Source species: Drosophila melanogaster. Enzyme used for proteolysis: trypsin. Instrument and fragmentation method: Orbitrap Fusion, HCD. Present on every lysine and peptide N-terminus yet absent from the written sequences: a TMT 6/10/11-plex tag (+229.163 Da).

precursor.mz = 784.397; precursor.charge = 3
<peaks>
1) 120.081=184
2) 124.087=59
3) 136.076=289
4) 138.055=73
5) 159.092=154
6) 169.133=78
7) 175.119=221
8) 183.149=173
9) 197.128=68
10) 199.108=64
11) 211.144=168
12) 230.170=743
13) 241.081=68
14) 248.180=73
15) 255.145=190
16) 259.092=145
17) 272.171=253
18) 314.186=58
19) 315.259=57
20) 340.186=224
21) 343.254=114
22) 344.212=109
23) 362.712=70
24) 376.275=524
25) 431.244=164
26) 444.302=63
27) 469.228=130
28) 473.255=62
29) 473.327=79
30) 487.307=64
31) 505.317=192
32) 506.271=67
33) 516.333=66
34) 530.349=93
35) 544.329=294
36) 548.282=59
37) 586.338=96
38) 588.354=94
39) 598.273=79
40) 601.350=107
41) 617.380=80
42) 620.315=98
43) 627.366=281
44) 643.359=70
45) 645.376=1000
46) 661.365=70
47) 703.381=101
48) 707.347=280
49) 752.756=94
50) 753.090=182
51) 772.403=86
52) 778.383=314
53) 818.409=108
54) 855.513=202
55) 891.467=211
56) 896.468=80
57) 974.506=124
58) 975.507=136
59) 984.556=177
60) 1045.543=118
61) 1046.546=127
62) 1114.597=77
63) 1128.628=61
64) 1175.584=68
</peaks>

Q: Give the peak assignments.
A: 175.12 y1 +R, 272.17 y2 +P, 506.27 y4 +SF, 620.32 y5 +N, 707.35 y6 +S, 778.38 y7 +A, 891.47 y8 +L, 344.21 b1 +N, 431.24 b2 +S, 544.33 b3 +L, 645.38 b4 +T, 855.51 b6 +PL, 984.56 b7 +E, 255.15 y2-NH3, 974.51 y9-CH4SO, 1045.54 y10-CH4SO, 627.37 b4-H2O, 516.33 a3, 617.38 a4, 183.15 int PL-CO, 199.11 int TP, 211.14 int PL, 241.08 int EE-H2O, 259.09 int EE, 340.19 int PLE, 469.23 int PLEE, 598.27 int PLEEE, 120.08 Imm-F, 230.17 tag ion, 975.51 y9-CH4SO isotope, 1046.55 y10-CH4SO isotope

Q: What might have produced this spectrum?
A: NSLTPLEEEAM(ox)LASNSFPR - 99%

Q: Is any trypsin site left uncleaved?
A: No site was missed.

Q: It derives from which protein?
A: IA-2 protein tyrosine phosphatase, isoform C (IA-2, Q9VPV8), residues 561 to 579.

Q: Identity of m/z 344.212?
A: The peak at m/z 344.212 is assigned to b1, which represents the first residue (N), charge 1+.

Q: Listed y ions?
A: y1, y2, y4, y5, y6, y7 and y8.